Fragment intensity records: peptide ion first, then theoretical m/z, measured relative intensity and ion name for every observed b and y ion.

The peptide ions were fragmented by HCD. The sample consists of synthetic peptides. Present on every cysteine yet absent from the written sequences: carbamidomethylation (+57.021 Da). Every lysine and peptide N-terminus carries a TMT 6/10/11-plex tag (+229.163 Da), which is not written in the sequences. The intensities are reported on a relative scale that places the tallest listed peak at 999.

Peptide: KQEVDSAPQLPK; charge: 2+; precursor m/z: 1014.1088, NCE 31
376.276 59 y1+
473.328 999 y2+
586.413 176 y3+
587.428 118 b1+
721.406 235 b9++
777.948 176 b10++
811.524 353 y5+
844.529 59 b3+
943.598 59 b4+
969.593 294 y7+
1058.625 470 b5+
1145.657 118 b6+
1216.694 353 b7+
1441.805 118 b9+
1554.889 294 b10+

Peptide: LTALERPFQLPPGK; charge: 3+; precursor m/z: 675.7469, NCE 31
265.679 50 y3++
314.205 470 y4++
343.254 300 b1+
376.276 170 y1+
433.297 40 y2+
444.302 110 b2+
457.287 330 b6++
515.339 60 b3+
530.350 230 y3+
556.837 20 y8++
579.348 40 b8++
627.403 999 y4+
628.423 230 b4+
634.887 210 y9++
643.377 330 b9++
699.409 70 y10++
699.919 529 b10++
740.487 100 y5+
748.445 110 b11++
755.951 70 y11++
757.466 130 b5+
791.469 160 y12++
825.482 80 b13++
841.993 719 y13++
868.545 30 y6+
913.567 50 b6+
1112.667 150 y8+
1285.747 40 b9+
1398.831 130 b10+

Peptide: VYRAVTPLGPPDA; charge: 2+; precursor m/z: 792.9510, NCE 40
205.082 70 y2+
302.135 799 y3+
329.239 250 b1+
399.187 999 y4+
456.209 150 y5+
460.282 170 b6++
492.302 180 b2+
508.808 120 b7++
565.350 160 b8++
593.861 480 b9++
642.387 280 b10++
648.403 170 b3+
666.346 50 y7+
690.914 70 b11++
719.440 90 b4+
748.427 170 b12++
818.509 80 b5+
919.556 190 b6+
1129.693 120 b8+
1186.715 410 b9+
1256.663 60 y12+

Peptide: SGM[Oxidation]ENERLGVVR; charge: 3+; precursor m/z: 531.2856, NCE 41
175.119 999 y1+
272.184 10 y5++
274.187 110 y2+
317.202 80 b1+
350.235 260 y6++
373.256 60 y3+
374.224 220 b2+
414.756 40 y7++
430.277 559 y4+
471.778 250 y8++
521.259 80 b3+
525.248 30 b7++
536.299 190 y9++
543.361 519 y5+
610.301 70 b9++
638.327 30 y11++
659.835 50 b10++
764.345 20 b5+
893.387 20 b6+

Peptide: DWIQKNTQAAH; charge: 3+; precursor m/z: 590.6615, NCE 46
156.077 999 y1+
227.114 140 y2+
298.151 30 y3+
345.197 340 b1+
531.276 290 b2+
565.342 100 b5++
622.364 110 b6++
644.361 140 b3+
672.887 60 b7++
736.917 70 b8++
772.419 70 b4+

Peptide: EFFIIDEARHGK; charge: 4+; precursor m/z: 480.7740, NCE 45
285.682 150 y3++
359.213 919 b1+
363.732 20 y4++
376.276 90 y1+
399.251 200 y5++
433.297 330 y2+
463.772 200 y6++
506.281 999 b2+
521.286 250 y7++
570.356 210 y3+
577.828 150 y8++
634.370 20 y9++
653.350 569 b3+
766.434 60 b4+

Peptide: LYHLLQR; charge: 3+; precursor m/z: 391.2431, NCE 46
175.119 386 y1+
303.178 105 y2+
343.254 999 b1+
416.262 158 y3+
506.318 228 b2+
529.346 70 y4+

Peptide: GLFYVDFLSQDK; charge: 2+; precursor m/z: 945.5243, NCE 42
287.192 839 b1+
376.276 999 y1+
400.276 889 b2+
491.303 180 y2+
547.344 719 b3+
619.361 100 y3+
706.393 190 y4+
710.407 350 b4+
809.476 90 b5+
819.477 50 y5+
924.503 390 b6+
966.546 70 y6+
1071.571 70 b7+
1081.573 40 y7+
1180.641 20 y8+
1184.655 20 b8+
1343.704 10 y9+

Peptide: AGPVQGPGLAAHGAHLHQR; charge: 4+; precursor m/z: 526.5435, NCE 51
175.119 100 y1+
301.207 290 b1+
303.178 40 y2+
358.229 999 b2+
440.236 50 y3+
455.282 70 b3+
517.275 20 y15+++
553.320 40 y4+
554.350 90 b4+
682.409 20 b5+
690.379 30 y5+
761.417 20 y6+
818.438 60 y7+
955.497 10 y8+

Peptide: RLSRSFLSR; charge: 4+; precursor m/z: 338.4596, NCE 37
175.119 969 y1+
193.639 120 b1++
248.168 290 b4+++
250.181 20 b2++
262.151 999 y2+
277.178 90 b5+++
293.697 80 b3++
326.201 40 b6+++
371.748 40 b4++
375.235 639 y3+
386.271 20 b1+
426.738 180 y7++
483.280 250 y8++
522.303 240 y4+
586.387 110 b3+
609.336 270 y5+